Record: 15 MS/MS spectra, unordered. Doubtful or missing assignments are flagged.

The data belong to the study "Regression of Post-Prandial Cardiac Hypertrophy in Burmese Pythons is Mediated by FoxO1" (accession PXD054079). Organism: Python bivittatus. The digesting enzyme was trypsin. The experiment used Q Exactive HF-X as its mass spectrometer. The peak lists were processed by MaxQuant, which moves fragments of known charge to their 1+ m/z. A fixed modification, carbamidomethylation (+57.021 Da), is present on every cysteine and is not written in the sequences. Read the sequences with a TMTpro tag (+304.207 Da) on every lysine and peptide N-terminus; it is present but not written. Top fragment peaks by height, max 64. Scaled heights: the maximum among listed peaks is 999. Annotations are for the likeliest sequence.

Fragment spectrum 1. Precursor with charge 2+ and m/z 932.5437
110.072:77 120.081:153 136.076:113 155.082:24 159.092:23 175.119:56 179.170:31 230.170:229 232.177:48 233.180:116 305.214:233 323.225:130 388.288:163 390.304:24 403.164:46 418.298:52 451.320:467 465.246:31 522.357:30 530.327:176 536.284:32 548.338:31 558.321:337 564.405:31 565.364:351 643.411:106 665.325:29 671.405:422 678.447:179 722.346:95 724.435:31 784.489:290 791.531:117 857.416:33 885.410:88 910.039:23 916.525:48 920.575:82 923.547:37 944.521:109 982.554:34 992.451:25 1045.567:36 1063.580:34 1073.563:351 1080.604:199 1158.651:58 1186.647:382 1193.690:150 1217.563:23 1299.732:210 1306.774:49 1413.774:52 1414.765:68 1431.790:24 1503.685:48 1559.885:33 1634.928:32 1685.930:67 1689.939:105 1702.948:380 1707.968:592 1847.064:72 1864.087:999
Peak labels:
ion	m/z
precursor	1864.09
y1	451.32
b4	671.41
b8	1186.65
y2	565.36
b7	1073.56
b3	558.32
b5	784.49
intact tag	305.21
b9	1299.73
y6	1080.60
y3	678.45
a3	530.33
y7	1193.69
y4	791.53
b6	944.52
a4	643.41
y5	920.58
b10 M+1	1414.77
a8	1158.65
b10	1413.77
y8	1306.77
a6	916.53
internal LCE	403.16
precursor-H2O++	923.55
a7	1045.57
y6-NH3	1063.58
y2-NH3	548.34
Match: D(-h2o)GVILCELINK
Posterior probability: 85%
Not ruled out: none

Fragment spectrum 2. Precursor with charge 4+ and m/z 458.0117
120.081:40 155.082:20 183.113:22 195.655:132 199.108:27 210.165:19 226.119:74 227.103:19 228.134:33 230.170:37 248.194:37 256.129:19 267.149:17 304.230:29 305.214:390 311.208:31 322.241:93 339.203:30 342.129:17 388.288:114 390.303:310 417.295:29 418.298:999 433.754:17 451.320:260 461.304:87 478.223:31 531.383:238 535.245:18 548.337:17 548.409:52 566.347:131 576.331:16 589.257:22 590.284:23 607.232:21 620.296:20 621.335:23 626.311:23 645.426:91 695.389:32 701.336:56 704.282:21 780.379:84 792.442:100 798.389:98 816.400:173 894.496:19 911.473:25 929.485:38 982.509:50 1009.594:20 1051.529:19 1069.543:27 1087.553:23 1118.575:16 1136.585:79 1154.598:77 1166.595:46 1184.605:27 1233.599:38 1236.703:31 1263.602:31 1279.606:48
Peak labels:
ion	m/z
b1	418.30
intact tag	305.21
a1	390.30
y1	451.32
b2	531.38
y4	816.40
y2	566.35
y4-H2O	798.39
b3	645.43
y3-H2O	701.34
y6-H2O	982.51
y8-H2O	1166.60
y5	929.49
internal LN	228.13
y8	1184.61
y7-H2O	1069.54
y5-H2O	911.47
y7	1087.55
internal PSA	256.13
y2-H2O	548.34
Match: ILNPSAIPEDK with an aluminium ion in place of three protons (+23.958 Da) (unlocalised)
Posterior probability: 90%
Not ruled out: none
Organism: Python bivittatus

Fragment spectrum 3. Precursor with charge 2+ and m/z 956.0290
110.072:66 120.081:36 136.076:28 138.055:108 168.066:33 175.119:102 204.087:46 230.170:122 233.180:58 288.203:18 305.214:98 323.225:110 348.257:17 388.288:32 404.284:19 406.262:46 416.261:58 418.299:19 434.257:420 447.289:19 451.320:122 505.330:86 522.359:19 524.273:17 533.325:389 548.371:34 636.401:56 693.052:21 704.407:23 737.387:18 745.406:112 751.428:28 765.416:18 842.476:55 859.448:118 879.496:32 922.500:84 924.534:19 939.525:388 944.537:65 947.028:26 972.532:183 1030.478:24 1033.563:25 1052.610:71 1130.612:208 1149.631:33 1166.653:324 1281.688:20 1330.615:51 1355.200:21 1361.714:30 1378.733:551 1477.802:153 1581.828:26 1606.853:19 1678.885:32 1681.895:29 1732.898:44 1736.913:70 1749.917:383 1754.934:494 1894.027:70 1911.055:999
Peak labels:
ion	m/z
precursor	1911.06
y12	1378.73
b1	434.26
b2	533.33
y8	939.53
b6	972.53
y13	1477.80
b5	859.45
b4	745.41
y1	175.12
intact tag	305.21
a2	505.33
y8-NH3	922.50
y9	1052.61
a6	944.54
y3	416.26
y7	842.48
a1	406.26
y12-NH3	1361.71
precursor-H2O++	947.03
y11	1281.69
y2	288.20
internal PPSLE	524.27
Match: EVPN(deam)NLPPSLEQLR
Posterior probability: 99%
Not ruled out: none
Organism: Python bivittatus

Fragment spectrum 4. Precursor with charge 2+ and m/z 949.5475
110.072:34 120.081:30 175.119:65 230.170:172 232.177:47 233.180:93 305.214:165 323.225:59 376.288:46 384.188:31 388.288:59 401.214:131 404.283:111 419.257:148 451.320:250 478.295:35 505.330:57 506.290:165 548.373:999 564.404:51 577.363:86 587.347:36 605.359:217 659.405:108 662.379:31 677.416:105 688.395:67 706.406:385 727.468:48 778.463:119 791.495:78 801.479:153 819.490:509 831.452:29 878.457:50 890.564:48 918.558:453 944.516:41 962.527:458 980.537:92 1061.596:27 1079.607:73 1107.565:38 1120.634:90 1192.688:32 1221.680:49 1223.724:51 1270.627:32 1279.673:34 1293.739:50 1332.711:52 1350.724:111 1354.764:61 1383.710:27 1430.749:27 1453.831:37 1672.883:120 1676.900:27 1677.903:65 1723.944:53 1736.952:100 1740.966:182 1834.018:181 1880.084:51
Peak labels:
ion	m/z
y2	548.37
b5	819.49
y5-H2O	962.53
b6	918.56
b4	706.41
y1	451.32
b3	605.36
b2	506.29
intact tag	305.21
b5-H2O	801.48
b1	419.26
y4	778.46
b9	1350.72
y3-H2O	659.41
y3	677.42
y5	980.54
b7	1120.63
a3	577.36
a5	791.50
y6	1079.61
b4-H2O	688.40
b9-H2O	1332.71
y8	1293.74
b8	1221.68
a6	890.56
b3-H2O	587.35
a2	478.30
y7	1192.69
y6-H2O	1061.60
b10-NH3	1430.75
Match: NSVTLVW(ox)TEPK
Posterior probability: 90%
Not ruled out: none
Organism: Python bivittatus

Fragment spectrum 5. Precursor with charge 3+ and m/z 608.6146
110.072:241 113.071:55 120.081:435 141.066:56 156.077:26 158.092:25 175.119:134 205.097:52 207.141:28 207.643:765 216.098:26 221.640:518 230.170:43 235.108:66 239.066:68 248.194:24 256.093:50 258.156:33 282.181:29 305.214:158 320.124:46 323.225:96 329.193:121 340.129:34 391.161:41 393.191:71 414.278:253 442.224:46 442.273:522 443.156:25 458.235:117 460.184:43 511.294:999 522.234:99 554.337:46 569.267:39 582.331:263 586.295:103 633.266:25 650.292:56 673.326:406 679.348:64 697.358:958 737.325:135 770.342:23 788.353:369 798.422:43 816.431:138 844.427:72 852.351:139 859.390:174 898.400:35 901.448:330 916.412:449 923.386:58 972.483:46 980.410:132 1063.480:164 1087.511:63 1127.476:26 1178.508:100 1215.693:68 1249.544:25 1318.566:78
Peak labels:
ion	m/z
b2	511.29
b4	697.36
b1	442.27
b1++	221.64
y9-CH4SO	916.41
F immonium	120.08
y6-CH4SO	673.33
y7-CH4SO	788.35
b6	901.45
b3	582.33
a1	414.28
H immonium	110.07
y8-CH4SO	859.39
y10-CH4SO	1063.48
intact tag	305.21
y7	852.35
a5	816.43
y6	737.33
y1	175.12
y9	980.41
y3-CH4SO	329.19
y4-CH4SO	458.24
y5-CH4SO	586.30
y11-CH4SO	1178.51
y4	522.23
y13-CH4SO	1318.57
b5	844.43
y3	393.19
b4-H2O	679.35
b8	1087.51
y8	923.39
y5	650.29
internal S(-h2o)A	141.07
internal S(-h2o)A-CO	113.07
internal FG	205.10
internal S(-h2o)AD	256.09
internal DFG	320.12
b7	972.48
a3	554.34
b6-H2O++	442.22
internal ADFG	391.16
y2-CH4SO	258.16
internal SQ	216.10
y10	1127.48
y12-CH4SO	1249.54
y1-NH3	158.09
y5-NH3	633.27
Match: HS(-h2o)ADFGADSQEAM(ox)R
Posterior probability: 50%
Not ruled out: HSAD(-h2o)FGADSQEAM(ox)R, probability 35%
Organism: Python bivittatus

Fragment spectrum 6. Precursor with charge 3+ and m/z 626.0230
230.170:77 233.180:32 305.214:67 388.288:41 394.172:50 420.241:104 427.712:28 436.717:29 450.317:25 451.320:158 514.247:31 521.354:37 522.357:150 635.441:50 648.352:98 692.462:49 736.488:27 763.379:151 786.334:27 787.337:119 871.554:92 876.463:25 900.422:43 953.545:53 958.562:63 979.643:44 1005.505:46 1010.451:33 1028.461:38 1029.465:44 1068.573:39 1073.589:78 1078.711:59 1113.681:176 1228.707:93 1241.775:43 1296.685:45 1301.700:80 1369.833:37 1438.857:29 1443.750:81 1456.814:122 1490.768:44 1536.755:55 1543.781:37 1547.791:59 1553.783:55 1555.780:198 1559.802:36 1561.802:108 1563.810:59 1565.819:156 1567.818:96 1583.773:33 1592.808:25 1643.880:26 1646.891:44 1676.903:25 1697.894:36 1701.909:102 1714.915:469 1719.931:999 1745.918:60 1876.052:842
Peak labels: -
Match: unidentified

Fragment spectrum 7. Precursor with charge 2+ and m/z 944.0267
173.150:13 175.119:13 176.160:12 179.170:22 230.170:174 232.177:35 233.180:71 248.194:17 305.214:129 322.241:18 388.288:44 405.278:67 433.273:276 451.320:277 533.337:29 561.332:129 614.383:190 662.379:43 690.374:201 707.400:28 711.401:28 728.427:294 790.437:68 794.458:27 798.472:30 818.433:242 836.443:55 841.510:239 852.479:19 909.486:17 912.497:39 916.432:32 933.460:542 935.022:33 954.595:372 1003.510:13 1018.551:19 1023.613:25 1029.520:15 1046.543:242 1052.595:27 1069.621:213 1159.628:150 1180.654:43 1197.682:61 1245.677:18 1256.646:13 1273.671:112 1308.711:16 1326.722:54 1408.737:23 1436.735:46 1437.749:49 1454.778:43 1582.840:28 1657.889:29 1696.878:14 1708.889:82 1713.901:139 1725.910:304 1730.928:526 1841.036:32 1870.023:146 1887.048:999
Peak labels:
ion	m/z
precursor	1887.05
b5	933.46
y5	954.60
y3	728.43
y1	451.32
b1	433.27
b4	818.43
b6	1046.54
y4	841.51
y6	1069.62
b3	690.37
y2	614.38
b7	1159.63
intact tag	305.21
b2	561.33
b8	1273.67
a4	790.44
a1	405.28
y7	1197.68
y8	1326.72
y9-NH3	1437.75
b9	1436.74
a3	662.38
y7-NH3	1180.65
y9	1454.78
precursor-H2O++	935.02
b5-NH3	916.43
a2	533.34
y3-NH3	711.40
y6-NH3	1052.60
a9	1408.74
a6	1018.55
a8	1245.68
y8-H2O	1308.71
b6-NH3	1029.52
b8-NH3	1256.65
Match: QQEQN(deam)IINYK
Posterior probability: 99%
Not ruled out: none
Organism: Python bivittatus

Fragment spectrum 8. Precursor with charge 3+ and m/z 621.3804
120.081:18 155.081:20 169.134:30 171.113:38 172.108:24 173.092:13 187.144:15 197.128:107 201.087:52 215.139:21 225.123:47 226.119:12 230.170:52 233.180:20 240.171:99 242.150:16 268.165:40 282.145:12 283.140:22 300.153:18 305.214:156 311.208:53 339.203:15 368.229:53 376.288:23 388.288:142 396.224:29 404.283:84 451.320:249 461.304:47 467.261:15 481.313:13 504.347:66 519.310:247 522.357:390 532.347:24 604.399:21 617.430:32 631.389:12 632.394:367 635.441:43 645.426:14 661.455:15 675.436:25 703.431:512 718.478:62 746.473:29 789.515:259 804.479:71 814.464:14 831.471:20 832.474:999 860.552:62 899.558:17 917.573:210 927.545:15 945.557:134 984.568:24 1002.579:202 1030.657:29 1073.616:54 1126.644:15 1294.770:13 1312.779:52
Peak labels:
ion	m/z
b5	832.47
b4	703.43
y2	522.36
b3	632.39
y5	789.52
y1	451.32
b2	519.31
y7	917.57
b7	1002.58
intact tag	305.21
b6	945.56
internal T(-h2o)L	197.13
b1	404.28
a5	804.48
y2-H2O	504.35
y4	718.48
y6	860.55
b8	1073.62
internal AE	201.09
y3	635.44
internal AT(-h2o)L	268.17
internal IG	171.11
y3-H2O	617.43
internal T(-h2o)L-CO	169.13
y8	1030.66
a4	675.44
b7-H2O	984.57
a1	376.29
internal GAAT(-h2o)	283.14
a3	604.40
internal AT(-h2o)	155.08
internal DLA	300.15
y7-H2O	899.56
internal IGA	242.15
b9-H2O	1126.64
b6-H2O	927.55
internal AAT(-h2o)L	339.20
b5-H2O	814.46
internal AE-CO	173.09
internal AAT(-h2o)	226.12
Match: VDLAEIGAAT(-h2o)LAK
Posterior probability: 90%
Not ruled out: none
Organism: Python bivittatus

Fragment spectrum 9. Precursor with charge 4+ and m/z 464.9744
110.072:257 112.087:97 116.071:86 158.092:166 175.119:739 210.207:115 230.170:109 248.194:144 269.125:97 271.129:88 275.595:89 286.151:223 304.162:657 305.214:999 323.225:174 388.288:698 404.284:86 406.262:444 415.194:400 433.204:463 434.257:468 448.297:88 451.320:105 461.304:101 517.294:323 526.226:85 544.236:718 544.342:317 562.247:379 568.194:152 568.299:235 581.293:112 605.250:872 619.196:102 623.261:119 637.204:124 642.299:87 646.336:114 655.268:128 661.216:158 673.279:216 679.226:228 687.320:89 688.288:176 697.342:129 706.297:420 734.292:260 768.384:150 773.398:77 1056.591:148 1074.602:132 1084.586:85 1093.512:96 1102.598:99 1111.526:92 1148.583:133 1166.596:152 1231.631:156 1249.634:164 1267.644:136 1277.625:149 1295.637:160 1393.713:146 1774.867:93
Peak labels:
ion	m/z
intact tag	305.21
y1	175.12
y4-H2O	544.24
y2	304.16
b1	434.26
y3	433.20
a1	406.26
a3	706.30
y3-H2O	415.19
y4	562.25
b2-CH4SO	517.29
b3	734.29
y2-H2O	286.15
y5-H2O	673.28
y1-NH3	158.09
b5	1295.64
b4	1166.60
b5-H2O	1277.63
a5	1267.64
b4-H2O	1148.58
b2	581.29
b4-CH4SO	1102.60
R-NH3 immonium	112.09
Match: EM(ox)EKEEEER plus an aluminium ion in place of three protons (+23.958 Da), site not determined
Posterior probability: 90%
Not ruled out: none
Organism: Python bivittatus

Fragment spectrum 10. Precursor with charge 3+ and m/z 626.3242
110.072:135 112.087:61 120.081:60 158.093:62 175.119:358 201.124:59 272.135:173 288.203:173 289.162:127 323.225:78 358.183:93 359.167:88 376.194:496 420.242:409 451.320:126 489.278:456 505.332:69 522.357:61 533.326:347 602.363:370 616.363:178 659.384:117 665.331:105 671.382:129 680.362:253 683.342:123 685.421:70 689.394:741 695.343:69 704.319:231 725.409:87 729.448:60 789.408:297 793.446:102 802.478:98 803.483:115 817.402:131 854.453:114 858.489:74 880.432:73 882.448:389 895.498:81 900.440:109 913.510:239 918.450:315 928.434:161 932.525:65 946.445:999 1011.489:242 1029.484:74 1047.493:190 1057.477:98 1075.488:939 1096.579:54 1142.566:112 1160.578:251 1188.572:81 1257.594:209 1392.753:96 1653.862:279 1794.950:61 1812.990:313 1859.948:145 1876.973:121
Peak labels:
ion	m/z
b5	946.45
b6	1075.49
y6	689.39
y3	376.19
y4	489.28
b1	420.24
b5-CH4SO	882.45
y5	602.36
y1	175.12
b2	533.33
a5	918.45
b3	680.36
a7	1160.58
b6-CH4SO	1011.49
y8-H2O	913.51
b8-H2O	1257.59
a6	1047.49
b3-CH4SO	616.36
y2-NH3	272.14
b5-H2O	928.43
y6-H2O	671.38
y2	289.16
b4	793.45
b6-H2O	1057.48
y7	802.48
y3-H2O	358.18
y3-NH3	359.17
b7	1188.57
a2	505.33
y1-NH3	158.09
R-NH3 immonium	112.09
b4-CH4SO	729.45
internal LS	201.12
Match: DIM(ox)LEELSLLSNR and an aluminium ion in place of three protons (+23.958 Da), position not fixed by the fragments
Posterior probability: 90%
Not ruled out: none
Organism: Python bivittatus

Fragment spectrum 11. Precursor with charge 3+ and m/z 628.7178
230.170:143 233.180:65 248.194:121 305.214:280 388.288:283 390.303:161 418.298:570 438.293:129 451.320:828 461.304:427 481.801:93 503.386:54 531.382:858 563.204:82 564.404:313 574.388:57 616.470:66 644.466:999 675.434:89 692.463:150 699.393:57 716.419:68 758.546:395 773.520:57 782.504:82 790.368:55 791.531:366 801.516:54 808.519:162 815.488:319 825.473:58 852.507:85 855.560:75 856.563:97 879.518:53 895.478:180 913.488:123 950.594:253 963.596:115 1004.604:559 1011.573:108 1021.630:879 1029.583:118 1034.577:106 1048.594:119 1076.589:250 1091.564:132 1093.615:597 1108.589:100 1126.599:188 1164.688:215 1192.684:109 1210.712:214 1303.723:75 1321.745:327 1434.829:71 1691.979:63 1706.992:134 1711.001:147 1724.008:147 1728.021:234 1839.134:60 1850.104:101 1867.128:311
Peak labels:
ion	m/z
b3	644.47
b2	531.38
y1	451.32
b7	1093.62
b1	418.30
y4	791.53
y2	564.40
intact tag	305.21
b7-NH3	1076.59
a8	1164.69
y7-NH3	1126.60
a1	390.30
y3	692.46
y5-NH3	913.49
y6	1029.58
b8	1192.68
y6-H2O	1011.57
y3-NH3	675.43
b5	855.56
b9-NH3	1303.72
a3	616.47
y4-H2O	773.52
a2	503.39
Match: LILPNVDVQLK plus an aluminium ion in place of three protons (+23.958 Da), site not determined
Posterior probability: 90%
Not ruled out: none
Organism: Python bivittatus

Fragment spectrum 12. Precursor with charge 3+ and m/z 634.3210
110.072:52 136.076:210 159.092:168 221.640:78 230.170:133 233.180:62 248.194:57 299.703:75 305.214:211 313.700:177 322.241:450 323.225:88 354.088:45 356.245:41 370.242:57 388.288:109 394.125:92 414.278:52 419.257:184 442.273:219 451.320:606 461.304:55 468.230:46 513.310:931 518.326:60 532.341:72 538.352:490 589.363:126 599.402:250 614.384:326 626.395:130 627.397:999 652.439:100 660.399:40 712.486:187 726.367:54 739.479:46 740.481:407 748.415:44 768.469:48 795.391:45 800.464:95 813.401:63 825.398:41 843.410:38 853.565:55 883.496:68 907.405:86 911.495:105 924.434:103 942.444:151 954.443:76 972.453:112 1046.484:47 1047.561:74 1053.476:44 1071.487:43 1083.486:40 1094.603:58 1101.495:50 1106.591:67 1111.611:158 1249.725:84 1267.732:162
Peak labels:
ion	m/z
y1	451.32
y2	614.38
intact tag	305.21
Y immonium	136.08
b1	419.26
W immonium	159.09
b6	972.45
y4-H2O	911.50
y3	800.46
b6-H2O	954.44
b2	532.34
b7	1101.50
internal E(al)AE	354.09
b5-H2O	825.40
b7-H2O	1083.49
b5	843.41
Match: NISEAEEWYK, carrying an aluminium ion in place of three protons (+23.958 Da) at an undetermined site
Posterior probability: 90%
Not ruled out: none
Organism: Python bivittatus

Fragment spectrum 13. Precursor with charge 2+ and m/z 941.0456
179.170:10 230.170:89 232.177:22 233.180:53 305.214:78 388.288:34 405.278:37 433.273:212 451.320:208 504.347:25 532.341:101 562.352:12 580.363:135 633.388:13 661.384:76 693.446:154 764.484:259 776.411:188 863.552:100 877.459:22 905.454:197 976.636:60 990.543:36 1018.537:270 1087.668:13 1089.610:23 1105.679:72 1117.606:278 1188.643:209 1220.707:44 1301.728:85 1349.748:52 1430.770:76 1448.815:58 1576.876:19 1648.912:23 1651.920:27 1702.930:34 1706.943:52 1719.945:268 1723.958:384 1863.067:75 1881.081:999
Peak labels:
ion	m/z
precursor	1881.08
b7	1117.61
b6	1018.54
y4	764.48
b1	433.27
b8	1188.64
y1	451.32
b5	905.45
b4	776.41
y3	693.45
y2	580.36
b2	532.34
y5	863.55
b9	1301.73
intact tag	305.21
b3	661.38
b10	1430.77
y7	1105.68
y6	976.64
y10	1448.82
y9	1349.75
y8	1220.71
a1	405.28
a6	990.54
a2	504.35
a7	1089.61
a5	877.46
y7-H2O	1087.67
a3	633.39
y2-H2O	562.35
Match: QVEDELVALQ(deam)K
Posterior probability: 99%
Not ruled out: none
Organism: Python bivittatus

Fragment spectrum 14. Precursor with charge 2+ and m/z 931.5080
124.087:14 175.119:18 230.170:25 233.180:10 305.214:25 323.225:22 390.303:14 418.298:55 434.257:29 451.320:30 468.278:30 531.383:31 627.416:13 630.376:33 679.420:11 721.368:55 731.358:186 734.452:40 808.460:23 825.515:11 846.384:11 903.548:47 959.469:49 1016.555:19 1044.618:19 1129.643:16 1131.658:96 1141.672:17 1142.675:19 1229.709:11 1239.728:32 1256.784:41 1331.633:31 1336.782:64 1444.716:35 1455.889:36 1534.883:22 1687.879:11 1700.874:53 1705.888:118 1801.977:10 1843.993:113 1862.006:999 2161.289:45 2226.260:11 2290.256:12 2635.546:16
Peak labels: -
Match: unidentified

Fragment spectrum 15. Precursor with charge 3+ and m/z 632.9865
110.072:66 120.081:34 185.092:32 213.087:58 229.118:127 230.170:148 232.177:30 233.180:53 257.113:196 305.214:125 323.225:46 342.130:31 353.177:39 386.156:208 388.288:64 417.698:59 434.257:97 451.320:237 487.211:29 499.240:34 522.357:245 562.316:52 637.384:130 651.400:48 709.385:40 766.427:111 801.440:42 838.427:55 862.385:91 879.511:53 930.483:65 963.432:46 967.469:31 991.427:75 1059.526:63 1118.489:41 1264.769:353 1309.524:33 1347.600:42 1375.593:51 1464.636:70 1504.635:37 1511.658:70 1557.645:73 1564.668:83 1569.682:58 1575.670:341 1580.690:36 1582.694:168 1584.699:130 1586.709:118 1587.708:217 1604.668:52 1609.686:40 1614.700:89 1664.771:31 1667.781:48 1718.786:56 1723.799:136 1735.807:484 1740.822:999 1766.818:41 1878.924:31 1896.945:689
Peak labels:
ion	m/z
precursor	1896.95
y2	522.36
y1	451.32
intact tag	305.21
b1	434.26
y5	930.48
y6	1059.53
b4	838.43
b2	562.32
b8	1375.59
y3	651.40
a8	1347.60
b6	1118.49
b3	709.39
F immonium	120.08
b5	967.47
Match: EQFEEEQEAK with a sodium ion in place of a proton (+21.982 Da); the site is not settled
Posterior probability: 40%
Not ruled out: none